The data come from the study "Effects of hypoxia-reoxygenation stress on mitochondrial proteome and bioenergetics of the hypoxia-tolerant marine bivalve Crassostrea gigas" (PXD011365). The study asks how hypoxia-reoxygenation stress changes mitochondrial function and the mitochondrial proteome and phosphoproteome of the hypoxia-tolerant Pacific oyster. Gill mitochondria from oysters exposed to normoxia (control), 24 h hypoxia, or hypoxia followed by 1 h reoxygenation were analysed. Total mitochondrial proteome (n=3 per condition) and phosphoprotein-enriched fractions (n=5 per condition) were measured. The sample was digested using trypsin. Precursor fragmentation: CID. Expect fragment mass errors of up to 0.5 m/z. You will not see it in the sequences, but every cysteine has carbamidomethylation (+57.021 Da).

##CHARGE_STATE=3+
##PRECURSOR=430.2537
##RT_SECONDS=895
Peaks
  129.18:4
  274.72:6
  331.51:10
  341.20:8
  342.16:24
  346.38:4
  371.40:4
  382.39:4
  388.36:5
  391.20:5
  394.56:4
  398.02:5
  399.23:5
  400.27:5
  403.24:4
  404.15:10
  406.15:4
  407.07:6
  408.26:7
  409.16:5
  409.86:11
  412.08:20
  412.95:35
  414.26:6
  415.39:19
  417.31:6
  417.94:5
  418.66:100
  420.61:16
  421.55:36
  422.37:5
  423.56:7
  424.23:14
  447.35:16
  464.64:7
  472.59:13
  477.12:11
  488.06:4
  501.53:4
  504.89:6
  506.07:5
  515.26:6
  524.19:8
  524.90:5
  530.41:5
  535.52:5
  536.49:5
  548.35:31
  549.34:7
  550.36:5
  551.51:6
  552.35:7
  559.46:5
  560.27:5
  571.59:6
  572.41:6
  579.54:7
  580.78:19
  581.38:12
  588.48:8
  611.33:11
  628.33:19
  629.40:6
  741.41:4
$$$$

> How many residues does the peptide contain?
It contains 11 residues.

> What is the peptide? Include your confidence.
KIEQELTTAKK
Assignment confidence: 99%
Not ruled out: n/a

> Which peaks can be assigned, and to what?
y3 at 346.38, y4 at 447.35, y5 at 548.35, y5(2+) at 274.72, y6(2+) at 331.51, y10(2+) at 580.78, b5 at 628.33, b6 at 741.41, b7(2+) at 421.55, b8(2+) at 472.59, b5-NH3 at 611.33, b7-H2O(2+) at 412.95, prec-H2O(3+) at 424.23, y5 iso1 at 549.34, b5 iso1 at 629.40